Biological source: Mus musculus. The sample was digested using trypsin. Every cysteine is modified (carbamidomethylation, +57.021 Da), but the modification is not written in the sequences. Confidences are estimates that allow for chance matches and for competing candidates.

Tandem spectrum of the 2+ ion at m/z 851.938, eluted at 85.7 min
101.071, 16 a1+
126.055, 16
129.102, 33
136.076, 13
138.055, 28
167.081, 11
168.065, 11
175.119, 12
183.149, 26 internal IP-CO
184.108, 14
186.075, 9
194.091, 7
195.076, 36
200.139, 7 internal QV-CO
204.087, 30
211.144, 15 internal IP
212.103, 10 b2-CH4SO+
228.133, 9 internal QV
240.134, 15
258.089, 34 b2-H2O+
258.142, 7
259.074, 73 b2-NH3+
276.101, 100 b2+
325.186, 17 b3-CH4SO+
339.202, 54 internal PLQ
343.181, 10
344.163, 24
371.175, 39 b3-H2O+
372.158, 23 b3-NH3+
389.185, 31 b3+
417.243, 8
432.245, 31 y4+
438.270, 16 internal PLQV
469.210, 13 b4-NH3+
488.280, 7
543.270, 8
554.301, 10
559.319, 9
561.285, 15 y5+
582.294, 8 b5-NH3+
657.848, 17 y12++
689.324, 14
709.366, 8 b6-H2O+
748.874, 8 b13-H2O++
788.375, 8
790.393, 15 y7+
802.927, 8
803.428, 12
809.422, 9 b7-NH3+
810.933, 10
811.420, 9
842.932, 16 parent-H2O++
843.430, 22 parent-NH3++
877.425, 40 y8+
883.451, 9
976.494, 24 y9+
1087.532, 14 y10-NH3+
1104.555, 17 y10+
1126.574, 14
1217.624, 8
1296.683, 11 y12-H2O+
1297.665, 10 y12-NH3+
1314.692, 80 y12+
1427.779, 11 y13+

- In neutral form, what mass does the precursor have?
  Mass (neutral) 1701.861 Da, computed as (m/z − 1.00728) × 2.

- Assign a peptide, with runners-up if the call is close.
  QM(ox)IPLQVSTQEKN(deam)GL, probability 0.95

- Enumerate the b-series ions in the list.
  b2 and b3.

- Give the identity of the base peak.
  m/z 276.101 represents b2+, namely the first 2 residues (QM), charge 1+.